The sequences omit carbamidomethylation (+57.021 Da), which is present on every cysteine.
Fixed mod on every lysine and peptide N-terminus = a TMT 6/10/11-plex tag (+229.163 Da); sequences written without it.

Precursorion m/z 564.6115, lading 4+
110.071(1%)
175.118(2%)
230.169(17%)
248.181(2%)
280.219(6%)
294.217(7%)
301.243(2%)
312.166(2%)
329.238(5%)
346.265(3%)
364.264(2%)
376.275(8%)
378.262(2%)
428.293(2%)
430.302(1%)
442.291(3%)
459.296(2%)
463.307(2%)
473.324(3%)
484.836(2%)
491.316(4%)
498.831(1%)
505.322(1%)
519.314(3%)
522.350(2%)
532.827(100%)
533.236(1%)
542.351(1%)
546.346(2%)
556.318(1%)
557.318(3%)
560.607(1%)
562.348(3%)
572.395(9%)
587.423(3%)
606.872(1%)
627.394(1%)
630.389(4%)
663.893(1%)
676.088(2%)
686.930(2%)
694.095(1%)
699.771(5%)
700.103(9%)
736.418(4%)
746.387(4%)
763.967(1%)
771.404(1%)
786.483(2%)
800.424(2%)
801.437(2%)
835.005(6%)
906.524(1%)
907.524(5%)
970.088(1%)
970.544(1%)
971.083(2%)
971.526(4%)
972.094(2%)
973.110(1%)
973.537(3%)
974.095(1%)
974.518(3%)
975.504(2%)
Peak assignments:
230.169,tag ion
294.217,b1 2+
376.275,y1
378.262,b3 2+
442.291,b4 2+
498.831,b5 2+
522.350,y5 2+
542.351,b6 2+
572.395,y3
587.423,b1
606.872,b7 2+
627.394,b11 3+
630.389,y7 2+
663.893,b8 2+
686.930,y8 2+
786.483,y10 2+
835.005,y11 2+
Suggested sequence: KPAQLSENKPVK (99%)
Modifications: only the fixed ones | Elemental formula: C91[13C]16H183N21[15N]4O26 | Calculated monoisotopic mass: 2254.4184 Da | Mass error: -0.7 ppm | Cleavages seen: 10 of 11 | Protein match: NK-tumor recognition protein (Nktr, P30415) | Neutral mass: 2254.417 Da

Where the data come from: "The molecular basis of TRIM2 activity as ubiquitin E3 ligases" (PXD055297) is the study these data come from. The study's record names Homo sapiens and Mus musculus. Recorded for this sample: method: TMT isobaric labelling, high pH reversed-phase fractionation, nanoLC-MS/MS DDA; fraction: fraction 7. The digest was prepared with trypsin. Fragmentation used: HCD.